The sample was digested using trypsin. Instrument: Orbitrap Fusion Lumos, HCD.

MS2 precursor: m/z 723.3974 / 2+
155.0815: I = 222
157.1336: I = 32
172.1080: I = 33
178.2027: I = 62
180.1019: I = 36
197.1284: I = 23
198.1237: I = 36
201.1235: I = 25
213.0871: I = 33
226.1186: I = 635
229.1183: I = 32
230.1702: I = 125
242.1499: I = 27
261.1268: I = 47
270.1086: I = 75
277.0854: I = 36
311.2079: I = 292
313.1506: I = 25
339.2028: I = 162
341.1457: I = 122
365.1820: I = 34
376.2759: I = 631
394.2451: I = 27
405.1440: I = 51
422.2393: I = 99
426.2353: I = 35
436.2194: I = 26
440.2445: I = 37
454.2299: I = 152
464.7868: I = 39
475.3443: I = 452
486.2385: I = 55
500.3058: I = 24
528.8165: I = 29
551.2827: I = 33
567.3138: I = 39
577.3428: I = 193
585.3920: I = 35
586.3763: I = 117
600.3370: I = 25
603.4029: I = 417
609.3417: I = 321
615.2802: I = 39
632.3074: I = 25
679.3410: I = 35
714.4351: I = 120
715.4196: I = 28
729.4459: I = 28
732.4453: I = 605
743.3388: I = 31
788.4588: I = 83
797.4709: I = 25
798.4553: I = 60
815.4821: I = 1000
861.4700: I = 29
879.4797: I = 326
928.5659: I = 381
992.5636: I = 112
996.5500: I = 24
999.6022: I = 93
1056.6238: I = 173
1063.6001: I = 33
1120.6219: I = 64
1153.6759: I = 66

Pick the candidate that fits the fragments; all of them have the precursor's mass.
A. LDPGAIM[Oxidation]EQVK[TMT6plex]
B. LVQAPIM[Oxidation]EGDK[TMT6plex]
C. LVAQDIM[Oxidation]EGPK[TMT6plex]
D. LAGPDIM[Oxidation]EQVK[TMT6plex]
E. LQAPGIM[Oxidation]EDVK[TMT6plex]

LDPGAIM[Oxidation]EQVK[TMT6plex], listed as A.

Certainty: near certain, 99%
What each peak is:
mz,ion
155.0815,int PG
201.1235,a2
213.0871,int DP
226.1186,int PGA
229.1183,b2
230.1702,tag ion
242.1499,int GAI
261.1268,int IM[Oxidation]
270.1086,int DPG
277.0854,int M[Oxidation]E
339.2028,int PGAI
341.1457,int DPGA
365.1820,b4-H2O
376.2759,y1
405.1440,int M[Oxidation]EQ
426.2353,a5
436.2194,b5-H2O
440.2445,y5 2+
454.2299,b5
475.3443,y2
486.2385,int PGAIM[Oxidation]
567.3138,b6
577.3428,y9-CH4SO 2+
585.3920,y3-H2O
586.3763,y3-NH3
600.3370,y9-H2O 2+
603.4029,y3
609.3417,y9 2+
615.2802,int PGAIM[Oxidation]E
714.4351,y4-H2O
715.4196,y4-NH3
732.4453,y4
815.4821,y5-CH4SO
861.4700,y5-H2O
879.4797,y5
928.5659,y6-CH4SO
992.5636,y6
999.6022,y7-CH4SO
1056.6238,y8-CH4SO
1063.6001,y7
1120.6219,y8
1153.6759,y9-CH4SO